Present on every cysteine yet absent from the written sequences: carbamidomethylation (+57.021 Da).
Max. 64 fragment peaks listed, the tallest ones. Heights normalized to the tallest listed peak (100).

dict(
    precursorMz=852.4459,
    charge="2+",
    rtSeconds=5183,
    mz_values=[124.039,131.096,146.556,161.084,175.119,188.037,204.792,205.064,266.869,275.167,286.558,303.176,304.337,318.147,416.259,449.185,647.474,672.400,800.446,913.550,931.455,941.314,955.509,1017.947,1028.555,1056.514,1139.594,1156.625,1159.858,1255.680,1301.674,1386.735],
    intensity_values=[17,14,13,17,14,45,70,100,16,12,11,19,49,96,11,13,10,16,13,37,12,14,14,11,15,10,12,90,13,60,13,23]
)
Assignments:
- 175.119: y1 +R
- 303.176: y2 +Q
- 416.259: y3 +I
- 672.400: y5 +E[Methyl]L
- 913.550: y7 +LQ
- 1156.625: y9 +QD
- 1255.680: y10 +V
- 1386.735: y11 +M
- 205.064: b2 +GM[Oxidation]
- 318.147: b3 +L
- 449.185: b4 +M
- 1139.594: y9-NH3
Plausible peptides:
1. GM[Oxidation]LMVQDLQE[Methyl]LIQR	90%
Modifications: oxidation on M2 and methylation on E10; Formula: C72H126N20O23S2; Monoisotopic mass: 1702.8746 Da; Explained intensity: 56%; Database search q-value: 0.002; Protein: Plugin (AGAP009368, D2K8K7)

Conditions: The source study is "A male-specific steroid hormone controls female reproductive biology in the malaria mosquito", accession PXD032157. Derived from Anopheles gambiae str. PEST. Sample conditions: material: female atrium (lower reproductive tract); treatment: mated to unlabelled male; time: 24 hours post-mating; extract: pellet (insoluble fraction). Enzymatic digestion was performed using trypsin. Mass spectrometer: Q Exactive HF. Fragmentation method: HCD.